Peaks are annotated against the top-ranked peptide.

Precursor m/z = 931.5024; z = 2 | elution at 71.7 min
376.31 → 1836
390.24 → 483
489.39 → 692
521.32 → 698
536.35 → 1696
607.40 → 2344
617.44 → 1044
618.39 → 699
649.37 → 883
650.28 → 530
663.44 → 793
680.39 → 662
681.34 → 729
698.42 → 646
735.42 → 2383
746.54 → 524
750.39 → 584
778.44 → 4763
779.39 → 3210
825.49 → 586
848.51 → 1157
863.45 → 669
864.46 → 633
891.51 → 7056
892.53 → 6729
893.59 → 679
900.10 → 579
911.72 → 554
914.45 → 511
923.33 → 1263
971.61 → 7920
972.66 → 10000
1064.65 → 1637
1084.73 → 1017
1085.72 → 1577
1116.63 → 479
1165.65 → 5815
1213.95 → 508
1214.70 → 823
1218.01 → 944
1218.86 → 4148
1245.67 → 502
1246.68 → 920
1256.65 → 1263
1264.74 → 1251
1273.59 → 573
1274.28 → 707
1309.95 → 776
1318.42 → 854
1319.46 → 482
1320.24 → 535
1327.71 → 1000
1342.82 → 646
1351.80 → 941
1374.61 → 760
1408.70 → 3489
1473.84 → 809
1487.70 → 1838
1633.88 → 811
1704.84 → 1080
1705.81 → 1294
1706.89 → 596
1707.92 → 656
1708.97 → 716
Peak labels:
376.31  y1
489.39  y2
617.44  y3
746.54  y4
971.61  y6
1084.73  y7
607.40  y8^2
390.24  b1
521.32  b2
649.37  b3
778.44  b4
891.51  b5
1116.63  b7
1245.67  b8
750.39  a4
863.45  a5
Matches:
1. (tmt)-C(cam)MQEIPQEQIK(tmt) | confident, 99%
Mods: a TMT 6/10/11-plex tag on the N-terminus, carbamidomethylation on C1 and a TMT 6/10/11-plex tag on K11 | Theoretical neutral mass: 1860.9843 Da | Share of listed intensity explained: 31% | Bonds covered: 9 of 10 | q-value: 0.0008 | From protein: Mixed lineage kinase domain-like protein (MLKL, Q8NB16) | Measured neutral mass: 1860.990 Da

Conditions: The material is from Homo sapiens. Conditions of this sample: run type: fraction series; strain: Jurkat; material: cells; health: T-cell acute lymphoblastic leukemia cell line; time: 4 hours; tmt channels: vehicle (DMSO) x3, ALV1 1 µM, ALV2 1 µM; fraction: 9. Proteolytic enzyme: trypsin. Tandem mass spectra were obtained on Orbitrap Fusion Lumos by means of CID fragmentation. Fragment tolerance: 0.5 m/z.